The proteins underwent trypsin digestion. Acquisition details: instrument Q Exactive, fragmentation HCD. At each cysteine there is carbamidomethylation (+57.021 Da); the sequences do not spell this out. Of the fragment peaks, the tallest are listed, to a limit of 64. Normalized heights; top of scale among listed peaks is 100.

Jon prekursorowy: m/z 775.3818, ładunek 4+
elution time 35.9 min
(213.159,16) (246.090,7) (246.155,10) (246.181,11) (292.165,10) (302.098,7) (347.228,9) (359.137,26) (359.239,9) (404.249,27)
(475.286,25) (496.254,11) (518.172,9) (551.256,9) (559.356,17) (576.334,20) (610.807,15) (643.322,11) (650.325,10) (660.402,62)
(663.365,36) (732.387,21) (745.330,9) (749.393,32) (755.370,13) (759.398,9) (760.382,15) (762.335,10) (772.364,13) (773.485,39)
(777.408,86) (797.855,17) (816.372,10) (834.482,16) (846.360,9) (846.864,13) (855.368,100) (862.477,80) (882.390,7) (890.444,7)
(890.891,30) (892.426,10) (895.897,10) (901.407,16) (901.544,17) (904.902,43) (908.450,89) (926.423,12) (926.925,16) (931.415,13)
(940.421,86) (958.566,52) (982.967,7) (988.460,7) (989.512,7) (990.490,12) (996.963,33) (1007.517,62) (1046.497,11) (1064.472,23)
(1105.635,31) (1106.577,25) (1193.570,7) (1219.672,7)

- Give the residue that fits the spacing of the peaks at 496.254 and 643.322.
  They sit 147.068 apart, and that matches phenylalanine (F) (residue mass 147.068).

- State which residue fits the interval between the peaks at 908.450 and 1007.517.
  The step is 99.067; valine (V) has residue mass 99.068 and matches it.

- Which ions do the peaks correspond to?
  [(246.181, "y2"), (347.228, "y3"), (404.249, "y4"), (475.286, "y5"), (576.334, "y6"), (663.365, "y7"), (777.408, "y8"), (908.450, "y9"), (1007.517, "y10"), (1106.577, "y11"), (1219.672, "y12"), (292.165, "b2"), (496.254, "b4"), (643.322, "b5"), (772.364, "b6"), (901.407, "b7"), (1064.472, "b8"), (762.335, "b12^2+"), (797.855, "b13^2+"), (855.368, "b14^2+"), (904.902, "b15^2+"), (940.421, "b16^2+"), (996.963, "b17^2+"), (1046.497, "b18^2+"), (759.398, "y8-H2O"), (760.382, "y8-NH3"), (890.444, "y9-H2O"), (989.512, "y10-H2O"), (990.490, "y10-NH3"), (846.360, "b14-H2O^2+"), (895.897, "b15-H2O^2+"), (931.415, "b16-H2O^2+"), (246.090, "internal MN"), (302.098, "internal DDA"), (846.864, "b14-H2O^2+ isotope")]

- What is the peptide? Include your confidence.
  KYGFFEEYKTDDADVAIVVMNSTAGTVK (confidence 99%)
Looks chimeric with: VIVAHDNIPNM(ox)FGQITSLIAR [z=3] - b2 213.159, y2 246.155, y3 359.239, y5 559.356, y6 660.402, b7 749.393, y7 773.485, b8 862.477, y8 901.544, y9 958.566, y10 1105.635